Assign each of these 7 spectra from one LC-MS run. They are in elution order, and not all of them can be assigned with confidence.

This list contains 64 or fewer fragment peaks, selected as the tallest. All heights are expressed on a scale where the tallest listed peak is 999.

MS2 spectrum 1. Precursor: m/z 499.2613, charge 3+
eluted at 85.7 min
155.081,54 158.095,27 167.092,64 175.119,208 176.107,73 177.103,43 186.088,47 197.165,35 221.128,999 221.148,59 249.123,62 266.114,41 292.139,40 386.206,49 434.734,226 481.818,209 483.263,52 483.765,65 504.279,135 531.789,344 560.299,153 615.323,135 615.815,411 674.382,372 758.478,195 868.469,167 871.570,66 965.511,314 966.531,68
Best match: TFQGPPH(+57.02)GITVER
Match confidence: 75%
Explained peaks:
- 155.08: internal GP
- 158.10: y1-NH3
- 175.12: y1
- 186.09: internal QG
- 221.13: a2
- 249.12: b2
- 292.14: internal PH(+57.02)
- 386.21: y3-NH3
- 434.73: y7(2+)
- 483.26: y8(2+)
- 504.28: y4
- 531.79: y9(2+)
- 560.30: y10(2+)
- 615.32: y11-H2O(2+)
- 615.82: y11-NH3(2+)
- 674.38: y6
- 868.47: y7
- 965.51: y8

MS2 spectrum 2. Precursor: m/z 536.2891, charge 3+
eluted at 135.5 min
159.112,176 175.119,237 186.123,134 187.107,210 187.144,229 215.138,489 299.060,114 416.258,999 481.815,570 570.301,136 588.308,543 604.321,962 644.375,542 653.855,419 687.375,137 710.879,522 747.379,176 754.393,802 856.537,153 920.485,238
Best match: no confident match

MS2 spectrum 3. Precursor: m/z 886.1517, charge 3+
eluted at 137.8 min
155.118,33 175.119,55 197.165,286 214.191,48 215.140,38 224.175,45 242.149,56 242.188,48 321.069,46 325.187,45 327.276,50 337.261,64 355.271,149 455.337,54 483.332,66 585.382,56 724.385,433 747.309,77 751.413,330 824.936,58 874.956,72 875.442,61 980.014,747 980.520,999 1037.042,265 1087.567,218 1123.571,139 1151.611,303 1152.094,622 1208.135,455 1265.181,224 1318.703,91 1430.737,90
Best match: KIIGATNPLSAE(+14.02)PGTIRGDYGISVGR
Match confidence: 35%
Explained peaks:
- 175.12: y1
- 214.19: a2
- 215.14: internal TI
- 224.18: b2-H2O
- 242.15: internal IGA
- 242.19: b2
- 325.19: internal NPL
- 327.28: a3
- 337.26: b3-H2O
- 355.27: b3
- 455.34: a5
- 483.33: b5
- 724.39: y14(2+)
- 751.41: y7
- 874.96: y17(2+)
- 980.01: y19(2+)
- 980.52: y19(2+)+i
- 1037.04: y20(2+)
- 1087.57: y21(2+)
- 1151.61: y23(2+)
- 1208.14: y24(2+)
- 1430.74: y14-NH3

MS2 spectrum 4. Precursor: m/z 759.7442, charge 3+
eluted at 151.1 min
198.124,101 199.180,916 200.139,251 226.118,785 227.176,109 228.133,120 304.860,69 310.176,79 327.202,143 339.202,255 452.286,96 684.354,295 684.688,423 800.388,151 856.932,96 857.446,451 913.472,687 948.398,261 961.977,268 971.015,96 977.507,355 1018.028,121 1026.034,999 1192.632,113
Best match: LIPQLIVIRPADGNETSGAYK plus a sodium ion in place of a proton (+21.982 Da), site not determined
Match confidence: 40%
Explained peaks:
- 198.12: internal PQ-CO
- 199.18: a2
- 226.12: internal PQ
- 227.18: b2
- 310.18: y2
- 339.20: internal IPQ
- 452.29: b4
- 684.35: y19(3+)
- 684.69: y19(3+)+i
- 800.39: y15(2+)
- 856.93: y16(2+)
- 913.47: y17(2+)
- 948.40: y9
- 977.51: y18(2+)
- 1026.03: y19(2+)

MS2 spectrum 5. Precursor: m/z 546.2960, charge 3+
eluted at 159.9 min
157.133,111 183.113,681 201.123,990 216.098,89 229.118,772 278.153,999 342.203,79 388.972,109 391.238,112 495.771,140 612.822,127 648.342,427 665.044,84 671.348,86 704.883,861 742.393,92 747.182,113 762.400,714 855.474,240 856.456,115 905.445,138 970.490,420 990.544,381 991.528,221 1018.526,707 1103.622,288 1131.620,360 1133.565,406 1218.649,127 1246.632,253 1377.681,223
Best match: LDLAGRELTNYLMK
Match confidence: 80%
Explained peaks:
- 201.12: a2
- 216.10: internal TN
- 229.12: b2
- 278.15: y2
- 342.20: b3
- 391.24: y3
- 612.82: y10(2+)
- 648.34: y11(2+)
- 704.88: y12(2+)
- 762.40: y13(2+)
- 1218.65: a11
- 1246.63: b11

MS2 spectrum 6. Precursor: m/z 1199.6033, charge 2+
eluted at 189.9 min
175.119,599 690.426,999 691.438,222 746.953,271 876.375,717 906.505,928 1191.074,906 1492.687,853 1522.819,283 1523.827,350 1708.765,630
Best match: LTYYTPDYIPKDTDLLAAFR, carrying a sodium ion in place of a proton (+21.982 Da) at an undetermined site
Match confidence: 40%
Explained peaks:
- 175.12: y1
- 690.43: y6
- 876.38: b7
- 906.51: y8
- 1191.07: precursor-NH3(2+)
- 1492.69: b12
- 1522.82: y13
- 1523.83: y13+i
- 1708.77: b14

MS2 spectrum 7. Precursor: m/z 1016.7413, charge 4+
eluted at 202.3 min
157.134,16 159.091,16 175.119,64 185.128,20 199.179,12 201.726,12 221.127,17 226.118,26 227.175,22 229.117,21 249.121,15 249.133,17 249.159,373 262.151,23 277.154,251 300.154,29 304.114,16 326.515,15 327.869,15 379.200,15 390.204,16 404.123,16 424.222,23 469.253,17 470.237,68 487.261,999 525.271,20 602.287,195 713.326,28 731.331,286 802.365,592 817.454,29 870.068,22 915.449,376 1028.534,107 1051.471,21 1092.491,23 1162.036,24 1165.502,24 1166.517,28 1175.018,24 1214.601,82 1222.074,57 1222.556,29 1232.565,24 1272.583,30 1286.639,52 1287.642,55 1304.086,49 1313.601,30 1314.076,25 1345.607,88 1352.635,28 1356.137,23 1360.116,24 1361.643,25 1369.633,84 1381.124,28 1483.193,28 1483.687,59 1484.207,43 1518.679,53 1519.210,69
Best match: YLFTSESVTEGHPDKIC(+57.02)DQISDTIIDAILAQ(+0.98)DPQSR
Match confidence: 90%
Explained peaks:
- 157.13: internal AI-CO
- 175.12: y1
- 185.13: internal AI
- 199.18: internal II-CO
- 221.13: internal FT-CO
- 226.12: internal PQ
- 227.18: internal II
- 229.12: internal ID
- 249.12: internal FT
- 249.16: a2
- 262.15: y2
- 277.15: b2
- 300.15: internal IDA
- 304.11: internal SES
- 390.20: y3
- 404.12: internal C(+57.02)DQ
- 424.22: b3
- 469.25: y4-H2O
- 470.24: y4-NH3
- 487.26: y4
- 525.27: b4
- 602.29: y5
- 713.33: y6-H2O
- 731.33: y6
- 802.37: y7
- 915.45: y8
- 1028.53: y9
- 1214.60: y11
- 1304.09: b23-NH3(2+)
- 1360.12: b24-H2O(2+)
- 1483.19: b26(2+)
- 1483.69: b26(2+)+i

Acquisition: Recorded for this sample: organism: Trichodesmium; material: colonies of mixed morphology; setting: open ocean surface, subtropical Atlantic; extract: SDS protein extract, tryptic digest. The peptides result from digestion with trypsin. Instrument | Q Exactive HF.